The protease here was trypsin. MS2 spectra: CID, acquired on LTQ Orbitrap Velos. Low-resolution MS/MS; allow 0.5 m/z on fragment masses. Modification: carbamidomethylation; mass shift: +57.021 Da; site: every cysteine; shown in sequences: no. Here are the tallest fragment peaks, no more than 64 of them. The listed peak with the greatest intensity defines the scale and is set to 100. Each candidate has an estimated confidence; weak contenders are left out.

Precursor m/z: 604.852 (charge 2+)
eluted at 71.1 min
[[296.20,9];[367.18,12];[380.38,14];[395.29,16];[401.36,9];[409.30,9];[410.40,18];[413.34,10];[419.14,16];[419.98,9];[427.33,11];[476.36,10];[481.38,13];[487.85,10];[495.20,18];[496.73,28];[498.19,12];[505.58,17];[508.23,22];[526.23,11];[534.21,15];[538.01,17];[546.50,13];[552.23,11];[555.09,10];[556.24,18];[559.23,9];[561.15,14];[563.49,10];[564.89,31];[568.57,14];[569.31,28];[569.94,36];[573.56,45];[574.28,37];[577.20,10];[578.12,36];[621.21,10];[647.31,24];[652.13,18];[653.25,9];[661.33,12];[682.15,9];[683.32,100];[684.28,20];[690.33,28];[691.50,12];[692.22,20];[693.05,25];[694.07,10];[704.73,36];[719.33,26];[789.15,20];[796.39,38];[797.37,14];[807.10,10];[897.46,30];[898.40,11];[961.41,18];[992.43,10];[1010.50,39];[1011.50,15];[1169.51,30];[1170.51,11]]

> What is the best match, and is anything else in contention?
VVLTLSTQADR(+6)
Posterior probability: 99%

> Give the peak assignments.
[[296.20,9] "y2+";[367.18,12] "y3+";[380.38,14] "none";[395.29,16] "b4-H2O+";[401.36,9] "none";[409.30,9] "none";[410.40,18] "none";[413.34,10] "b4+";[419.14,16] "none";[419.98,9] "none";[427.33,11] "none";[476.36,10] "none";[481.38,13] "none";[487.85,10] "none";[495.20,18] "y4+";[496.73,28] "none";[498.19,12] "none";[505.58,17] "none";[508.23,22] "b5-H2O+";[526.23,11] "none";[534.21,15] "none";[538.01,17] "none";[546.50,13] "none";[552.23,11] "none";[555.09,10] "none";[556.24,18] "none";[559.23,9] "none";[561.15,14] "none";[563.49,10] "none";[564.89,31] "none";[568.57,14] "none";[569.31,28] "none";[569.94,36] "none";[573.56,45] "none";[574.28,37] "none";[577.20,10] "none";[578.12,36] "none";[621.21,10] "none";[647.31,24] "none";[652.13,18] "none";[653.25,9] "none";[661.33,12] "none";[682.15,9] "none";[683.32,100] "y6+";[684.28,20] "y6+ M+1";[690.33,28] "none";[691.50,12] "none";[692.22,20] "none";[693.05,25] "none";[694.07,10] "none";[704.73,36] "none";[719.33,26] "none";[789.15,20] "none";[796.39,38] "y7+";[797.37,14] "y7+ M+1";[807.10,10] "none";[897.46,30] "y8+";[898.40,11] "y8+ M+1";[961.41,18] "none";[992.43,10] "none";[1010.50,39] "y9+";[1011.50,15] "none";[1169.51,30] "none";[1170.51,11] "none"]

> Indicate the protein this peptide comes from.
Brefeldin A-inhibited guanine nucleotide-exchange protein 3 (ARFGEF3, Q5TH69), residues 1113 to 1123.

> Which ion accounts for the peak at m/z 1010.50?
Assignment for m/z 1010.50: y9+, i.e. the last 9 residues (LTLSTQADR), charge 1+.